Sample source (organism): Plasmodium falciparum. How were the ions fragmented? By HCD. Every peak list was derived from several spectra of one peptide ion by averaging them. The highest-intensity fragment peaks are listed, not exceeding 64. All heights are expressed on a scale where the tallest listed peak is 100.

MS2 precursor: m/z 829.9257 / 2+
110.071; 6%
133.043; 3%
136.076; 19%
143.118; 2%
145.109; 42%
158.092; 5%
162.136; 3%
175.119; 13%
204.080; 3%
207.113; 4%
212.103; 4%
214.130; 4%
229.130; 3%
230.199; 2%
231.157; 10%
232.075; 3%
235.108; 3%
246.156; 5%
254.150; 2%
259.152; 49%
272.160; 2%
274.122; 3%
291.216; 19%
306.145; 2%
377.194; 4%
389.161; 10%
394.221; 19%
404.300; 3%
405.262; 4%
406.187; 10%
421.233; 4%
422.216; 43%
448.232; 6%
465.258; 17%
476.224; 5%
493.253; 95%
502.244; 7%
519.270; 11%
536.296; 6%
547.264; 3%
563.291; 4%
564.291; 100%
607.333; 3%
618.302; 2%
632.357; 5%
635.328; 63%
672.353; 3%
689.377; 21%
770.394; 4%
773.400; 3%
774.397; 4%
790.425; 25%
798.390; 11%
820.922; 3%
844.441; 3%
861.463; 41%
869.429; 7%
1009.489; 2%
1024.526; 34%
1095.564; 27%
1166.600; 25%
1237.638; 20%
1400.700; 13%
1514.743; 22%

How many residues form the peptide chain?
It has 14 residues.

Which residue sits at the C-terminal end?
Arginine (R).

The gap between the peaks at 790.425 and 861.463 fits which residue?
Observed 71.038, residue mass 71.037, matched to alanine (A).

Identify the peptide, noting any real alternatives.
[iTRAQ4plex]-NYAAAYATGLLC[Carbamidomethyl]AR 0.99

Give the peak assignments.
564.291,b(4)
493.253,b(3)
635.328,b(5)
259.152,b(1)
422.216,b(2)
145.109,intact tag
861.463,y(8)
1024.526,y(9)
1095.564,y(10)
1166.600,y(11)
790.425,y(7)
689.377,y(6)
1237.638,y(12)
394.221,a(2)
136.076,imm Y
465.258,a(3)
1400.700,y(13)
175.119,y(1)
798.390,b(6)
519.270,y(4)
406.187,y(3)
231.157,a(1)
389.161,y(3)-NH3
869.429,b(7)
502.244,y(4)-NH3
536.296,a(4)
246.156,y(2)
632.357,y(5)
158.092,y(1)-NH3
476.224,b(3)-NH3
770.394,a(6)
207.113,int. YA-CO
232.075,int. C[Carbamidomethyl]A
607.333,a(5)
672.353,y(6)-NH3
235.108,int. YA
820.922,parent-H2O^2
547.264,b(4)-NH3
133.043,imm C(cam)
773.400,y(7)-NH3
844.441,y(8)-NH3
274.122,int. LC[Carbamidomethyl]
204.080,int. C[Carbamidomethyl]A-CO
229.130,y(2)-NH3
272.160,int. TGL
618.302,b(5)-NH3
254.150,int. TGL-H2O
306.145,int. YAA
1009.489,b(9)-H2O

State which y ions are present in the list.
y1, y2, y3, y4, y5, y6, y7, y8, y9, y10, y11, y12 and y13.

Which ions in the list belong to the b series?
b1, b2, b3, b4, b5, b6 and b7.

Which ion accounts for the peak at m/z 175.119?
The peak at m/z 175.119 belongs to y(1), i.e. the last residue (R), charge 1+.